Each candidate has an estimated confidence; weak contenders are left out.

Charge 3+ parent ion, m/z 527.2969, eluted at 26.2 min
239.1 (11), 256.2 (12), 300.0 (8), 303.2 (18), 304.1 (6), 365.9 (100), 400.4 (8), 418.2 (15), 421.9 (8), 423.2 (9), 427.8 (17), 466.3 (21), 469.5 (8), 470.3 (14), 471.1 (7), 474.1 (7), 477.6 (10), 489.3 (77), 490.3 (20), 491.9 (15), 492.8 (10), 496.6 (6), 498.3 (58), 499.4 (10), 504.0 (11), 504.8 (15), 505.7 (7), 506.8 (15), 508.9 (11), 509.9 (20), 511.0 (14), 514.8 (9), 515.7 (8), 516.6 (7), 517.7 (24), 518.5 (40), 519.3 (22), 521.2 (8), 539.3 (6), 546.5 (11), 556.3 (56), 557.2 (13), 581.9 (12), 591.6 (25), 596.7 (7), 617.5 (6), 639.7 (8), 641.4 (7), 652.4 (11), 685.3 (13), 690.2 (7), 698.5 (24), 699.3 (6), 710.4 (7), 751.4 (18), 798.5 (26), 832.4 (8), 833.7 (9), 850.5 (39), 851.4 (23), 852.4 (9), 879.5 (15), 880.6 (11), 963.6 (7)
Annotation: 365.9 = y7++, 489.3 = y5, 850.5 = b8, 591.6 = y11++, 698.5 = y13++, 851.4 = b8 iso1, 490.3 = y5 iso1, 303.2 = y3, 427.8 = y12+++, 418.2 = y4, 581.9 = b11++, 546.5 = b10++, 423.2 = y8++, 639.7 = b12++, 300.0 = b3, 963.6 = b9, 617.5 = y6
Hits:
1. ALDVHAKDLKAN[Deamidated]GAR (prob. 98%)
Modified residues: deamidation on N12 | Molecular formula: C67H114N22O22 | Monoisotopic mass: 1578.8478 Da | Precursor mass error: +13.3 ppm | Observed mass: 1578.869 Da

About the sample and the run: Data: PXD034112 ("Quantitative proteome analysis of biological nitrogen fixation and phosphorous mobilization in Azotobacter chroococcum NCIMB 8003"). Cells washed in phosphate buffer, sonicated, proteins precipitated with 2D Clean-Up kit, resuspended in urea buffer; label-free LC-MS/MS on Orbitrap Fusion. The sample: organism: Azotobacter chroococcum; strain: NCIMB 8003; material: cells. Enzyme used for proteolysis: trypsin. The spectra come from Orbitrap Fusion, and fragmentation was by CID. MS2 resolution: low (0.5 m/z tolerance).